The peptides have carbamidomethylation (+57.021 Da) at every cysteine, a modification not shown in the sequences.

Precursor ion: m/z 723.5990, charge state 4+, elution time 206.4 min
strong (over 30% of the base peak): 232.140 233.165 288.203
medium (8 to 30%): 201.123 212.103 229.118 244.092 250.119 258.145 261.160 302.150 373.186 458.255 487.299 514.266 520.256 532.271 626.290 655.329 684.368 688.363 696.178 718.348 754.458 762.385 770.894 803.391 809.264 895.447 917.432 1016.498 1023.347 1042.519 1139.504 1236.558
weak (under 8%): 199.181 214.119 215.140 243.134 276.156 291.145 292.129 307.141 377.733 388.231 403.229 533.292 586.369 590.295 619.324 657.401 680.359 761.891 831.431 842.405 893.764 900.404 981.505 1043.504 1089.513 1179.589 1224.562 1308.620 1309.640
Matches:
* NPPGFAFVEFEDPRDAADAVRELDGR via the M+1 peak - 0.55
* none of these - 0.45
Observed mass: 2890.367 Da (M+1 peak)
Peak labels: y2 (232.140) | y8++ (458.255) | y14++ (770.894) | y14+++ (514.266) | y22+++ (842.405) | y24+++ (893.764) | b2 (212.103) | y14-H2O++ (761.891) | y14-NH3++ (762.385) | b3-H2O (291.145) | b3-NH3 (292.129) | b10-NH3 (1089.513) | internal PGF (302.150) | internal PGFA (373.186) | internal PGFAF (520.256) | internal PGFAFV (619.324) | internal PRDAAD (626.290)

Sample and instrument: The specimen is from Homo sapiens. Conditions of this sample: material: cell line; strain: OVCAR5. Proteolysis: trypsin. Acquired with HCD fragmentation.